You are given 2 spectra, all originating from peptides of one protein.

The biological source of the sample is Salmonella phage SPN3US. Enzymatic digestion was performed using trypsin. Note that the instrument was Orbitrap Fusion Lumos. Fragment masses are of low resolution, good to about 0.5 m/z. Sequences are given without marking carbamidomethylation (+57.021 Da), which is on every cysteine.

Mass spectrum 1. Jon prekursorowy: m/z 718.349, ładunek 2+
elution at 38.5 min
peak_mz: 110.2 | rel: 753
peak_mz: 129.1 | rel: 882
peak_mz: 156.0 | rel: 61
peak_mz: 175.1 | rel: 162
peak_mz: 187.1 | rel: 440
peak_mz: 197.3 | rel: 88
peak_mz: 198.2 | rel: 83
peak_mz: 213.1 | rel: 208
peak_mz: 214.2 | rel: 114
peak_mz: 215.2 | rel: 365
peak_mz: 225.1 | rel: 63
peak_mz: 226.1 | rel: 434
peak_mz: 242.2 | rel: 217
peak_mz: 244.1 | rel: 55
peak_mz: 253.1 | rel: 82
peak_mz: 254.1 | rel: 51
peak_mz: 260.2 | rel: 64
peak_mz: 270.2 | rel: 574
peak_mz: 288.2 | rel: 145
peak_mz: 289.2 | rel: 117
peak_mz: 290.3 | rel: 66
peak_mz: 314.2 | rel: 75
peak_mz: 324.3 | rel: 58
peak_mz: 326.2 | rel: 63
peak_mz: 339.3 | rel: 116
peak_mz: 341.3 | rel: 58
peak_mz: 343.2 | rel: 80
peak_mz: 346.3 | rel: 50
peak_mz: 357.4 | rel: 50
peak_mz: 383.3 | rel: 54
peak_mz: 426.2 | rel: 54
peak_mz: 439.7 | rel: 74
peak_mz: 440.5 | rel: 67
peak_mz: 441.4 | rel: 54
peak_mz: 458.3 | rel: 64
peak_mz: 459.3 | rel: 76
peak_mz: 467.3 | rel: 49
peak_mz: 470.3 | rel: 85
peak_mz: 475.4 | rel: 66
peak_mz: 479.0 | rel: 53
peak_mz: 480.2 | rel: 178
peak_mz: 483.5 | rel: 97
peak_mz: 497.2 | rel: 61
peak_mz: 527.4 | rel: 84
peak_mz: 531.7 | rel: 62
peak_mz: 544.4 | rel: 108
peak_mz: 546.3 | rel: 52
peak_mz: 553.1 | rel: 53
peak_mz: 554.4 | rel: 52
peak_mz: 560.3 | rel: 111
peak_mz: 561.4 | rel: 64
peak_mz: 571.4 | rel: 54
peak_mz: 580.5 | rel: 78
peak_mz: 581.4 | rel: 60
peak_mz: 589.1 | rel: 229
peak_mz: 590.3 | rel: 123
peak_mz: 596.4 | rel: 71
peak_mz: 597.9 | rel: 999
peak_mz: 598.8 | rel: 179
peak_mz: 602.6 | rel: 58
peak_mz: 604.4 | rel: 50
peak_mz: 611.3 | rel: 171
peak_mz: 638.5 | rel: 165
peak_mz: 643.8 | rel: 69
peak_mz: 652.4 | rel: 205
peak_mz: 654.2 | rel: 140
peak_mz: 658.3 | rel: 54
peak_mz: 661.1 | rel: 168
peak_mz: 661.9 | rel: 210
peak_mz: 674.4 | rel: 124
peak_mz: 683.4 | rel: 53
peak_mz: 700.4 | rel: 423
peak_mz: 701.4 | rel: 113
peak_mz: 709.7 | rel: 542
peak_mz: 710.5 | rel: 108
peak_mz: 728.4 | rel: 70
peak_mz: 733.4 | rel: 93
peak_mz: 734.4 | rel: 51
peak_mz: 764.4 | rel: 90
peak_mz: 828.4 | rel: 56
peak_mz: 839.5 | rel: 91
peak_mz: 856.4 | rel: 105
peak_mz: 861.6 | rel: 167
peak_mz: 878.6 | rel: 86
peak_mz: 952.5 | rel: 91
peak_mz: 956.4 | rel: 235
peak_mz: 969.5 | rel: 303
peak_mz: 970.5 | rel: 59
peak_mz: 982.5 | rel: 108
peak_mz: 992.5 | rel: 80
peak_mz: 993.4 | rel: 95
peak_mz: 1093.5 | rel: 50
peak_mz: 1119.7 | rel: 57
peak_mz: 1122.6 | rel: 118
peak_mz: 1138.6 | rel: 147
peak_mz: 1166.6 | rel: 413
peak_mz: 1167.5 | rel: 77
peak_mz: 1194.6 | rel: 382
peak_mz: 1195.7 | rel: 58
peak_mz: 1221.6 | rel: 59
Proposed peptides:
1. DVVEDNRQPLHN (99%)
Marked peaks: 110.2 is H immonium; 187.1 is a2; 215.2 is b2; 253.1 is y2-NH3; 270.2 is y2; 314.2 is b3; 383.3 is y3; 480.2 is y4; 527.4 is b9^2+; 611.3 is y10^2+; 654.2 is b6-H2O; 661.1 is y11^2+; 709.7 is precursor-H2O^2+; 764.4 is y6; 828.4 is b7; 878.6 is y7; 956.4 is b8; 993.4 is y8; 1122.6 is y9; 1138.6 is a10; 1166.6 is b10; 1167.5 is b10 iso1; 1221.6 is y10

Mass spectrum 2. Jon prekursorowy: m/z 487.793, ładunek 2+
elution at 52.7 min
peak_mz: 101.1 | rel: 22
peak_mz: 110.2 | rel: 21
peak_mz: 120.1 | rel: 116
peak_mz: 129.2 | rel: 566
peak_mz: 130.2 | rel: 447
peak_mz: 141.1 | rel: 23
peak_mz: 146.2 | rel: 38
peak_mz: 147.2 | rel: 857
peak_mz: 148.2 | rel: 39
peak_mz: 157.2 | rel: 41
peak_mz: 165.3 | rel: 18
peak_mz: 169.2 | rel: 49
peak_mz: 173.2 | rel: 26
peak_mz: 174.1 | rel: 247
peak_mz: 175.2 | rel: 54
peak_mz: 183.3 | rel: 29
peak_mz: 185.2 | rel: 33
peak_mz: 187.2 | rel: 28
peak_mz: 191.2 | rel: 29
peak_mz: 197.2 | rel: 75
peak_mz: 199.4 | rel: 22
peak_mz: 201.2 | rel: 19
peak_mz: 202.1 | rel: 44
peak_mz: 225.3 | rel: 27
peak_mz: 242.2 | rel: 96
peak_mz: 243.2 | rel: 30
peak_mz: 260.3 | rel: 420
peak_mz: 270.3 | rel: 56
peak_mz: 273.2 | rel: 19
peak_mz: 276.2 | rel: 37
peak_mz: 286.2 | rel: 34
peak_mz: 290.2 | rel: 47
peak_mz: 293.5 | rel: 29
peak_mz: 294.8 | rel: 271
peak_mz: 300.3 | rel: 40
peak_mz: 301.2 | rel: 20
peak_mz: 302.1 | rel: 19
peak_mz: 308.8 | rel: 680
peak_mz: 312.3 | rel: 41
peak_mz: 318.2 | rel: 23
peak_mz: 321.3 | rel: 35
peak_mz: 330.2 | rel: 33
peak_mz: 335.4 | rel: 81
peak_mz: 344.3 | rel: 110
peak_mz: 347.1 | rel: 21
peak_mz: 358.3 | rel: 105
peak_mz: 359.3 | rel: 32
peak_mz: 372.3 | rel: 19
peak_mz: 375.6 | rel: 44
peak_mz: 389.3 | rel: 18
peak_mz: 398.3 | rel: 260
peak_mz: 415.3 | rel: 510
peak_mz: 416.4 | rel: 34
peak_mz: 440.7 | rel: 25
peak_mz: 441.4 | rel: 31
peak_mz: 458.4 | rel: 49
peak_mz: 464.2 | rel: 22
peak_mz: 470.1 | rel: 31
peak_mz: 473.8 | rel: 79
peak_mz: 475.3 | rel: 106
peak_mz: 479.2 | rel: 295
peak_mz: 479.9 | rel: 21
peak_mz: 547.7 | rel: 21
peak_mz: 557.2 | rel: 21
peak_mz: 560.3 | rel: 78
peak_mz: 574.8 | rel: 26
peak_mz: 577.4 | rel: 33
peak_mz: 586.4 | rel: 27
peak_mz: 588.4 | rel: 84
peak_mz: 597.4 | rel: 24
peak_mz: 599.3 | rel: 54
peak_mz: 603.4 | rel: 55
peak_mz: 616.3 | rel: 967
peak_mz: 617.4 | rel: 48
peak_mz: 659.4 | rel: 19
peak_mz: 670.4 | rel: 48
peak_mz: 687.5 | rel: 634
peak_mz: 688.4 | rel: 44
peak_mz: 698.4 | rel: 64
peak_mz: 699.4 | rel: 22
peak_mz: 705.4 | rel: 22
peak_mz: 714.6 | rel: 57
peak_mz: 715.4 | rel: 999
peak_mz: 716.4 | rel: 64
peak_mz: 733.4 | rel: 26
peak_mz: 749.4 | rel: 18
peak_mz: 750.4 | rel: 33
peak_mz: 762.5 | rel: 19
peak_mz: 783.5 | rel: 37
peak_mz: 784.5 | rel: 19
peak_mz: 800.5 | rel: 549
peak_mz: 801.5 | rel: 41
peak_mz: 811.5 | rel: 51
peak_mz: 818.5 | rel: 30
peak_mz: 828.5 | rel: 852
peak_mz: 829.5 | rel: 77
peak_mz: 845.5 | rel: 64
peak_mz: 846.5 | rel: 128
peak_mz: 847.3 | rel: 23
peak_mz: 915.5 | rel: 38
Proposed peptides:
1. RLQW[Dioxidation]VLK (90%)
Marked peaks: 129.2 is a1; 147.2 is y1; 242.2 is a2 or y2-H2O; 260.3 is y2; 270.3 is b2; 308.8 is b4^2+; 358.3 is b5^2+; 359.3 is y3; 398.3 is b3; 560.3 is y4-NH3; 577.4 is y4; 588.4 is a4; 599.3 is b4-NH3; 616.3 is b4; 617.4 is b4 iso1; 698.4 is b5-NH3; 699.4 is b5-NH3 iso1; 705.4 is y5; 715.4 is b5; 716.4 is b5 iso1; 811.5 is b6-NH3; 818.5 is y6; 828.5 is b6; 829.5 is b6 iso1

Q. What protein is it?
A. Putative major capsid protein (SPN3US_0075, G5DEG8).

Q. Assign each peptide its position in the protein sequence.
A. DVVEDNRQPLHN (196-207), RLQWVLK (652-658).

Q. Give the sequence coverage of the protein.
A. Coverage: 19 of 766 residues, 2%.